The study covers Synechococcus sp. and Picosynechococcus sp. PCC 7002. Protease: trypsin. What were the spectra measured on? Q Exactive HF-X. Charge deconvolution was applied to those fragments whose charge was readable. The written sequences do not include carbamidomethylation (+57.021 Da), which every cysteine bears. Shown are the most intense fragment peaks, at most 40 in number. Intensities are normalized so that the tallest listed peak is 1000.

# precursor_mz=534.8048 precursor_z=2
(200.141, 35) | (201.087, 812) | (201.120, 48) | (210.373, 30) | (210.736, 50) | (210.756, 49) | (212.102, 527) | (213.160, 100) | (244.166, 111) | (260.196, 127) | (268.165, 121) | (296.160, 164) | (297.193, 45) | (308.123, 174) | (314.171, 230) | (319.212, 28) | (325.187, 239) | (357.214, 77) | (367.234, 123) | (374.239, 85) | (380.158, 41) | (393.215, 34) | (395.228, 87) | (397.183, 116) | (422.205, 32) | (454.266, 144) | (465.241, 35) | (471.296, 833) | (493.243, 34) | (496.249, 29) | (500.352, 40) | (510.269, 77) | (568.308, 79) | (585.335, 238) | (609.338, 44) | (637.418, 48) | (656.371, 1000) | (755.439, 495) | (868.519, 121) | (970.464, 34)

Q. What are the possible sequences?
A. {"EALVANPNIK": "99%"}

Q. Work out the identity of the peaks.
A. b2 = 201.087, internal NP = 212.102, internal LV = 213.160, y2 = 260.196, b3-18 = 296.160, b3 = 314.171, internal PNI = 325.187, y3-17 = 357.214, y3 = 374.239, b4-18 = 395.228, internal ANPN = 397.183, y4-17 = 454.266, y4 = 471.296, y5-17 = 568.308, y5 = 585.335, y6 = 656.371, y7 = 755.439, y8 = 868.519